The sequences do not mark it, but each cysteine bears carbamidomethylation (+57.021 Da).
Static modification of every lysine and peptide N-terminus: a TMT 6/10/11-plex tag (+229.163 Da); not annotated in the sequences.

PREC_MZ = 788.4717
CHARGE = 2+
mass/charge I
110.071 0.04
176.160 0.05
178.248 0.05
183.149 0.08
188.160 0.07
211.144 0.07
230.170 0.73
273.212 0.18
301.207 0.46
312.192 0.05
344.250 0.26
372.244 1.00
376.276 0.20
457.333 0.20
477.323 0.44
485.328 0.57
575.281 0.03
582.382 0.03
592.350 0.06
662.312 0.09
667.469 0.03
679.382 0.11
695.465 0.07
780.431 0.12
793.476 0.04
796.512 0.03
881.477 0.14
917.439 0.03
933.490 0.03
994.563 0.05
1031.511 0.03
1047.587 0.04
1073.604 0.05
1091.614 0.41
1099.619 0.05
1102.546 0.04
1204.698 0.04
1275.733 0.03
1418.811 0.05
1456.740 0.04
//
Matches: {"AALPLTTSDTK": 0.99}
Modified residues: only the fixed ones; Elemental formula: C64[13C]8H124N14[15N]2O22; Theoretical neutral mass: 1574.9285 Da; Precursor mass error: +0.2 ppm; Explained intensity: 90%; Bonds covered: 10 of 10; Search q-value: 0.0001; Protein match: E3 ubiquitin-protein ligase HUWE1 (HUWE1, Q7Z6Z7); Position in protein: 1498-1508; Organism: Homo sapiens; Measured neutral mass: 1574.929 Da
Fragment matches: y1 376.276, y2 477.323, y3 592.350, y4 679.382, y5 780.431, y6 881.477, y7 994.563, y8 1091.614, y9 1204.698, y10 1275.733, b1 301.207, b2 372.244, b3 485.328, b4 582.382, b5 695.465, b6 796.512, b9 1099.619, y8-H2O 1073.604, a1 273.212, a2 344.250, a3 457.333, a5 667.469, internal LP-CO 183.149, internal LP 211.144, internal PLT 312.192, intact tag 230.170

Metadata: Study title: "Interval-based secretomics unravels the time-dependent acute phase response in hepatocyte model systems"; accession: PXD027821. The sample was prepared from Homo sapiens. Sample details: material: secretome (cell culture supernatant). Digestion protease: trypsin. Analysis was carried out on Q Exactive.